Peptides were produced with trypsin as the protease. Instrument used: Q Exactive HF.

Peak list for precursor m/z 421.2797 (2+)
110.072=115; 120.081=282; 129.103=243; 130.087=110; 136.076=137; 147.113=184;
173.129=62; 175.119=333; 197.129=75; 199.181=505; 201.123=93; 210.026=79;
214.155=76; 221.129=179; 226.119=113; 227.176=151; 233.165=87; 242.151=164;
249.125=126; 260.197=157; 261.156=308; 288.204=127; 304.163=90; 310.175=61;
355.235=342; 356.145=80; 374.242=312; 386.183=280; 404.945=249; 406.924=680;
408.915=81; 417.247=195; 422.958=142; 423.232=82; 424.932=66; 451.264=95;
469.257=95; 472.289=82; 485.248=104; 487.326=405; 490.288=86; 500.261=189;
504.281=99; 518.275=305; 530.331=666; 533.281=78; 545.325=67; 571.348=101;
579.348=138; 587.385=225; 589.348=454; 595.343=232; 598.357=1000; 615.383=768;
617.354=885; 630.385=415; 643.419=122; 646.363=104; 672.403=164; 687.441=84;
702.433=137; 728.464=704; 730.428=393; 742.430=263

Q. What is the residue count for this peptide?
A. The peptide has 7 residues.

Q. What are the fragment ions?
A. y(1)-H2O = 129.103; y(1)-NH3 = 130.087; y(1) = 147.113; a(2) = 199.181; b(2) = 227.176; y(2) = 261.156; b(3) = 355.235; y(3) = 374.242; y(4) = 487.326; y(5)-NH3 = 598.357; y(5) = 615.383; y(6) = 728.464

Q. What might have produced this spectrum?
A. LLQLLNK (95%)